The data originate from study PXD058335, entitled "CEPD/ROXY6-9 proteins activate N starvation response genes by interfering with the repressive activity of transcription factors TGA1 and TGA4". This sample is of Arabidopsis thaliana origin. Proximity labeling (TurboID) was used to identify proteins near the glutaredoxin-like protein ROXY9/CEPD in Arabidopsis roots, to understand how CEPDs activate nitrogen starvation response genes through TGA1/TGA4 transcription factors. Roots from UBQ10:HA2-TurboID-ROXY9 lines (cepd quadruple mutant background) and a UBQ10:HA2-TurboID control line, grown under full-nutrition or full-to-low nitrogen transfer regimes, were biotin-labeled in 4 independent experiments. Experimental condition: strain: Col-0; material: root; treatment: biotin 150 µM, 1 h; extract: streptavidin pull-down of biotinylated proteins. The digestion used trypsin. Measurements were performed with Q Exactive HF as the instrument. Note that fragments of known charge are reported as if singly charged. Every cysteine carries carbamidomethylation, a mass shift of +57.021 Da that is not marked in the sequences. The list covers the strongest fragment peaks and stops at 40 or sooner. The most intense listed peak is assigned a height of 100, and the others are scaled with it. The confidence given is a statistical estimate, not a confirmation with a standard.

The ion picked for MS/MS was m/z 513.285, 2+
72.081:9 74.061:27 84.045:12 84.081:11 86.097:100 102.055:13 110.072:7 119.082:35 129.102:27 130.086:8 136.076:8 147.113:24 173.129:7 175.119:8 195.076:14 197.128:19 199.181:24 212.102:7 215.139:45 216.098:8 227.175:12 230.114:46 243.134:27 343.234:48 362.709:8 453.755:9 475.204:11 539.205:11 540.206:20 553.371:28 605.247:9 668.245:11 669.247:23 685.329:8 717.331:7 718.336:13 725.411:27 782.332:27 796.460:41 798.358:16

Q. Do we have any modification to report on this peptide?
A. The answer is no.

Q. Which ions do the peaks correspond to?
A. 72.081 is imm V, 74.061 is a1+, 84.045 is imm E-H2O, 84.081 is imm K-NH3, 86.097 is imm L/I, 102.055 is imm E, 129.102 is y1-H2O+, 130.086 is y1-NH3+, 147.113 is y1+, 197.128 is internal PV, 212.102 is b2-H2O+, 230.114 is b2+, 343.234 is y3+, 453.755 is y8-H2O++, 553.371 is y5+, 796.460 is y7+

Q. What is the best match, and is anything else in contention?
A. TQNEPLPVK
Chance of being right: 0.99

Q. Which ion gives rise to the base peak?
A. Identity of m/z 86.097: imm L/I - the immonium ion of leucine or isoleucine.